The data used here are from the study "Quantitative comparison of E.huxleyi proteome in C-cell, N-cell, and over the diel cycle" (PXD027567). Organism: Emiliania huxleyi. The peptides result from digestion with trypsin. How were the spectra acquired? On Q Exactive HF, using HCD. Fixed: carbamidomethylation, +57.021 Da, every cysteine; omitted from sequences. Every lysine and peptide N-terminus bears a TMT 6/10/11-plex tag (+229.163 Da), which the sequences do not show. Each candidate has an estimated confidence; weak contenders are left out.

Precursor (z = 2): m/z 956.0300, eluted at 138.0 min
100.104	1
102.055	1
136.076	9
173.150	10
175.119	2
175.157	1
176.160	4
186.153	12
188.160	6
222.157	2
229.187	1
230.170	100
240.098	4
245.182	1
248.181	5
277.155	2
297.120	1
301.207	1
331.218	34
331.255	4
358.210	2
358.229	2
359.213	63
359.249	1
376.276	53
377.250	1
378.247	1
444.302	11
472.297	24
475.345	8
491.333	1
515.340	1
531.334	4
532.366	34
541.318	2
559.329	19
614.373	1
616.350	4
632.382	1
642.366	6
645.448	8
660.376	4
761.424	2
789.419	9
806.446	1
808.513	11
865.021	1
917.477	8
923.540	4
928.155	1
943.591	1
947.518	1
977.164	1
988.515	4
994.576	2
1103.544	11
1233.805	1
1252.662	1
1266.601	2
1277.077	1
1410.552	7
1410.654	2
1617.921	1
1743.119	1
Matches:
#1 ELSTEQADYIGVK - 99%
Modified residues: only the fixed ones
Chemical formula: C79[13C]8H141N17[15N]2O28
Theoretical neutral mass: 1910.0403 Da
Precursor error: +2.7 ppm
Matched intensity: 83%
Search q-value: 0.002
Measured neutral mass: 1910.045 Da
Residues the ladder does not order: none
Labelled peaks: {"intact tag": 230.170, "b1": 359.213, "y1": 376.276, "y3": 532.366, "a1": 331.218, "b2": 472.297, "b3": 559.329, "a2": 444.302, "y5": 808.513, "b8": 1103.544, "immonium Y": 136.076, "b5": 789.419, "b6": 917.477, "y4": 645.448, "y2": 475.345, "b4-H2O": 642.366, "b4": 660.376, "a3": 531.334, "b7": 988.515, "y6": 923.540, "y7": 994.576, "b3-H2O": 541.318, "b9": 1266.601, "a5": 761.424, "int. YI": 277.155, "y1-NH3": 359.249, "parent-NH3++": 947.518, "a4": 632.382, "y3-NH3": 515.340, "immonium E": 102.055}